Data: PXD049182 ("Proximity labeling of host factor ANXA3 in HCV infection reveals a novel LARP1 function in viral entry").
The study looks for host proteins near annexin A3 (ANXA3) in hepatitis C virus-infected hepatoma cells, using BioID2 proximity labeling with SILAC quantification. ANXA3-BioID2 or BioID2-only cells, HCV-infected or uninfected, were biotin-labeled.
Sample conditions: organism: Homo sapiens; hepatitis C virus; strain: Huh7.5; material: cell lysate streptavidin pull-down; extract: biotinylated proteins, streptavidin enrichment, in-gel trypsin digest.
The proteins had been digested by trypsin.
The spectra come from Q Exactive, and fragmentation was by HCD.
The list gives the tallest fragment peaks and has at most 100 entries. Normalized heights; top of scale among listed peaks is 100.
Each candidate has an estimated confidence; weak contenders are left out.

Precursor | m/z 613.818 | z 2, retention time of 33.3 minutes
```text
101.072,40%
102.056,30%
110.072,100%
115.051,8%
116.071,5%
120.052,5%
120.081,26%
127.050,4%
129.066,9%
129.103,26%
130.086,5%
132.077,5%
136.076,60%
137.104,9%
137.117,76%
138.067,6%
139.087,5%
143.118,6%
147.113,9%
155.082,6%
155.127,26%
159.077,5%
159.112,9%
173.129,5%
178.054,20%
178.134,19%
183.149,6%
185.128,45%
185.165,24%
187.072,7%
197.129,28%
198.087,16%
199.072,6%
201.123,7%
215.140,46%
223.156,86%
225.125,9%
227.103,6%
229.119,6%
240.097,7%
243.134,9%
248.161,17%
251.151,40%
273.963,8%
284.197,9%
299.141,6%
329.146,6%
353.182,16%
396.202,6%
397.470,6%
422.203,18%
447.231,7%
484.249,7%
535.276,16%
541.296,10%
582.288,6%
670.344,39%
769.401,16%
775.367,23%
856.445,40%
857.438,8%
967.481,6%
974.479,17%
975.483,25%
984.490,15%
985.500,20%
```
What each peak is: 215.140 a2; 185.128 y1; 101.072 Q immonium; 856.445 y7; 670.344 y5; 102.056 a1; 769.401 y6; 353.182 b3-H2O; 984.490 y8; 541.296 y4; 284.197 y2; 243.134 b2; 225.125 b2-H2O; 484.249 y8-NH3++; 967.481 y8-NH3
Putative peptide: ELQSVEQEVR[+10.0083]
How sure: 0.99
Mods: a heavy SILAC label on R10 | Formula: C44[13C]6H85N11[15N]4O20 | Backbone bonds with an ion: 7 of 9 | Protein: FAST kinase domain-containing protein 4 (TBRG4, Q969Z0) | Observed mass: 1225.621 Da | Residues whose order the peaks leave open: E1-L2, Q7-E8